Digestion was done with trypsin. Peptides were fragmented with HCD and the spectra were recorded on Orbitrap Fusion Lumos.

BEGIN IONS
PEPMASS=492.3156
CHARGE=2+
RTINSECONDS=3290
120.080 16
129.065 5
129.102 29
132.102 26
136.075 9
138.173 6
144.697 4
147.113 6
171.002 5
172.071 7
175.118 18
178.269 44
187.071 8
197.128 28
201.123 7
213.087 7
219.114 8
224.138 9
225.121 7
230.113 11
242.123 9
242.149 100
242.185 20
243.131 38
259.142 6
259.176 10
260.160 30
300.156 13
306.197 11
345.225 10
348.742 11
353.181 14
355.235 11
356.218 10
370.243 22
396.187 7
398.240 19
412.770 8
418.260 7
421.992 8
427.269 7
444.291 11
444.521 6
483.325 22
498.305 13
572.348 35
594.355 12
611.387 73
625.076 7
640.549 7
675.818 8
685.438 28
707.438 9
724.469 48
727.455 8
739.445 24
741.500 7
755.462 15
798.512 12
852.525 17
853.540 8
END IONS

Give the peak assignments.
y1 132.102; y2-H2O 242.149; b2 242.185; y2-NH3 243.131; y2 260.160; b6²⁺ 306.197; y3-H2O 355.235; y3-NH3 356.218; b3 370.243; b8-NH3²⁺ 418.260; b4 483.325; b6-NH3 594.355; b6 611.387; b7-NH3 707.438; b7 724.469; b8 852.525

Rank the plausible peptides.
LKQIGALQL (confidence 0.99)

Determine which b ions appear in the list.
b2, b3, b4, b6, b7 and b8.

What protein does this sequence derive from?
Glutaredoxin-1 (Glrx, Q9QUH0), residues 99 to 107; number of other genes with the same peptide: 1.

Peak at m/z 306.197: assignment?
m/z 306.197: b6²⁺, the first 6 residues (LKQIGA), charge 2+.